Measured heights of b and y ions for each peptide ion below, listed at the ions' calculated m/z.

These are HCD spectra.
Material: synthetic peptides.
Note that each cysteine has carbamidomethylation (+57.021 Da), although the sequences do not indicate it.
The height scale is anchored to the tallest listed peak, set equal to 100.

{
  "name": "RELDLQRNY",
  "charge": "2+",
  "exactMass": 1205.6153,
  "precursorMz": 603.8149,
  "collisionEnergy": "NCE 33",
  "peaks": [[182.081, 6, "y(1)"], [286.151, 5, "b(2)"], [296.124, 5, "y(2)"], [378.206, 1, "b(6)^2"], [399.235, 5, "b(3)"], [452.225, 3, "y(3)"], [456.257, 27, "b(7)^2"], [513.278, 19, "b(8)^2"], [514.262, 100, "b(4)"], [580.284, 4, "y(4)"], [627.346, 18, "b(5)"], [693.368, 67, "y(5)"], [755.405, 17, "b(6)"], [808.395, 7, "y(6)"], [921.479, 12, "y(7)"], [1050.521, 11, "y(8)"]]
}

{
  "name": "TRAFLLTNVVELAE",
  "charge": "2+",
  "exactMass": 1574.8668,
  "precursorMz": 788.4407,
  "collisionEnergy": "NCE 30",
  "peaks": [[148.060, 32, "y(1)"], [219.098, 56, "y(2)"], [258.156, 4, "b(2)"], [329.193, 4, "b(3)"], [332.182, 16, "y(3)"], [402.242, 3, "b(7)^2"], [459.264, 34, "b(8)^2"], [461.224, 9, "y(4)"], [476.262, 6, "b(4)"], [508.798, 100, "b(9)^2"], [558.332, 40, "b(10)^2"], [560.293, 4, "y(5)"], [589.346, 15, "b(5)"], [622.854, 39, "b(11)^2"], [679.396, 7, "b(12)^2"], [702.430, 32, "b(6)"], [714.914, 2, "b(13)^2"], [803.477, 13, "b(7)"], [917.520, 53, "b(8)"], [1016.589, 66, "b(9)"], [1115.657, 43, "b(10)"], [1244.700, 98, "b(11)"], [1357.784, 20, "b(12)"], [1428.821, 3, "b(13)"]]
}

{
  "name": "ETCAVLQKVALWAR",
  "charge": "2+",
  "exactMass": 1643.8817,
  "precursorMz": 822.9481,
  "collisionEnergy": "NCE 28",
  "peaks": [[175.119, 18, "y(1)"], [231.098, 2, "b(2)"], [246.156, 17, "y(2)"], [391.128, 16, "b(3)"], [432.235, 22, "y(3)"], [462.165, 45, "b(4)"], [542.835, 7, "y(9)^2"], [545.319, 19, "y(4)"], [561.234, 39, "b(5)"], [592.369, 9, "y(10)^2"], [616.357, 42, "y(5)"], [627.888, 14, "y(11)^2"], [674.318, 13, "b(6)"], [707.903, 52, "y(12)^2"], [715.425, 53, "y(6)"], [758.427, 31, "y(13)^2"], [802.376, 10, "b(7)"], [843.520, 51, "y(7)"], [930.471, 2, "b(8)"], [971.578, 74, "y(8)"], [1029.540, 15, "b(9)"], [1084.663, 100, "y(9)"], [1100.577, 7, "b(10)"], [1183.731, 31, "y(10)"], [1213.661, 7, "b(11)"], [1254.768, 14, "y(11)"], [1399.740, 3, "b(12)"], [1414.799, 3, "y(12)"]]
}

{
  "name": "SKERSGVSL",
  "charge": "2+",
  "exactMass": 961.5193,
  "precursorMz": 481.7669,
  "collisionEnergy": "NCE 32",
  "peaks": [[132.102, 42, "y(1)"], [216.134, 13, "b(2)"], [219.134, 87, "y(2)"], [323.169, 4, "b(6)^2"], [345.177, 4, "b(3)"], [372.704, 28, "b(7)^2"], [416.220, 34, "b(8)^2"], [438.251, 13, "y(8)^2"], [501.278, 13, "b(4)"], [588.310, 5, "b(5)"], [618.357, 19, "y(6)"], [645.331, 22, "b(6)"], [744.400, 100, "b(7)"], [747.400, 96, "y(7)"], [831.432, 29, "b(8)"], [875.495, 2, "y(8)"]]
}

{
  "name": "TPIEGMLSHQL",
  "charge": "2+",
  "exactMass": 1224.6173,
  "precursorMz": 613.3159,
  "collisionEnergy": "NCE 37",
  "peaks": [[132.102, 16, "y(1)"], [199.108, 100, "b(2)"], [260.160, 23, "y(2)"], [312.192, 19, "b(3)"], [397.219, 44, "y(3)"], [441.234, 20, "b(4)"], [484.251, 37, "y(4)"], [498.256, 18, "b(5)"], [597.336, 13, "y(5)"], [728.376, 16, "y(6)"], [785.397, 43, "y(7)"], [914.440, 51, "y(8)"], [1027.524, 21, "y(9)"]]
}

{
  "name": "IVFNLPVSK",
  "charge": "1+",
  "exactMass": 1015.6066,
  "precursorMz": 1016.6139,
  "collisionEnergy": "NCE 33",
  "peaks": [[147.113, 2, "y(1)"], [213.160, 23, "b(2)"], [234.145, 32, "y(2)"], [333.213, 4, "y(3)"], [360.228, 10, "b(3)"], [430.266, 100, "y(4)"], [474.271, 31, "b(4)"], [543.350, 12, "y(5)"], [587.355, 13, "b(5)"], [657.393, 5, "y(6)"], [684.408, 2, "b(6)"], [804.461, 7, "y(7)"], [903.530, 1, "y(8)"]]
}

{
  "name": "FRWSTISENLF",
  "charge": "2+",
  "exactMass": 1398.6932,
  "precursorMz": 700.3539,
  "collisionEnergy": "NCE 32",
  "peaks": [[166.086, 28, "y(1)"], [279.170, 19, "y(2)"], [304.177, 7, "b(2)"], [439.730, 2, "b(7)^2"], [490.256, 5, "b(3)"], [577.288, 5, "b(4)"], [617.814, 16, "b(10)^2"], [678.336, 18, "b(5)"], [791.420, 46, "b(6)"], [878.452, 21, "b(7)"], [1007.495, 45, "b(8)"], [1121.537, 100, "b(9)"], [1234.621, 7, "b(10)"]]
}